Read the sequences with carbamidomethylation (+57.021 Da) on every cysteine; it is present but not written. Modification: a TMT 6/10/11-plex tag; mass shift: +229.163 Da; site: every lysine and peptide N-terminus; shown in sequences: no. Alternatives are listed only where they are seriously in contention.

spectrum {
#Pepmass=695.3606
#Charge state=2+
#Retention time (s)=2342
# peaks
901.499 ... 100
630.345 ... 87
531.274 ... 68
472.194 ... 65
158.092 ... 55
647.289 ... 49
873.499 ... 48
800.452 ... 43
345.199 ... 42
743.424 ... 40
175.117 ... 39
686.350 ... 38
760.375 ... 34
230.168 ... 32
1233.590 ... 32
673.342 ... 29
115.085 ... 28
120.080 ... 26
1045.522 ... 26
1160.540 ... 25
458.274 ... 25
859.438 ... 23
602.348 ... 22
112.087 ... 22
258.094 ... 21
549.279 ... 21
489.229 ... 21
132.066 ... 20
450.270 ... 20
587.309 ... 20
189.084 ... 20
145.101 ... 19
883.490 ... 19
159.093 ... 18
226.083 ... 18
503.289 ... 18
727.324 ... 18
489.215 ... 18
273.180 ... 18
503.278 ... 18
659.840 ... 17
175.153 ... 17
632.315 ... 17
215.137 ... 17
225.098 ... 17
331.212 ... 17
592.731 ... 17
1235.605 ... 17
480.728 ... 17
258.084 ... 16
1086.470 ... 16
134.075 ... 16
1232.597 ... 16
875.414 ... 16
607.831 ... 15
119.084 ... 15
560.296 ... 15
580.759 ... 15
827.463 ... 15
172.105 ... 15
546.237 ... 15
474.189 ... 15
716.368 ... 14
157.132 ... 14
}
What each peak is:
175.117: y1 +R
489.229: y4 +PCG
647.289: y6 +GT
760.375: y7 +L
859.438: y8 +V
1045.522: y9 +W
345.199: b1 +D
531.274: b2 +W
630.345: b3 +V
743.424: b4 +L
800.452: b5 +G
901.499: b6 +T
158.092: y1-NH3
472.194: y4-NH3
883.490: b6-H2O
503.278: a2
602.348: a3
873.499: a6
686.350: p-H2O(2+)
112.087: immonium R-NH3
159.093: immonium W
230.168: cleaved tag
Suggested sequence: DWVLGTPCGR - very high, 99%
Molecular formula: C58[13C]4H97N16[15N]O17S
Calculated mass: 1388.7074 Da
Mass error: -0.5 ppm
Share of listed intensity explained: 54%
Bonds covered: 7 of 9
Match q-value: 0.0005
Protein match: malate dehydrogenase (HaLaN_13510, A0A699Z4G6)
Residues whose order the peaks leave open: P7-G9

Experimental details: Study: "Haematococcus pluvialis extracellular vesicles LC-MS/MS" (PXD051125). The sample: organism: Haematococcus pluvialis; material: extracellular vesicles from culture medium; treatment: high light (350 µmol/m2/s) and sodium acetate (45 mM) stress; extract: exosome protein extraction kit, tryptic peptides; method: TMT labelling, HPLC fractionation, LC-MS/MS. Protease for the digest: trypsin.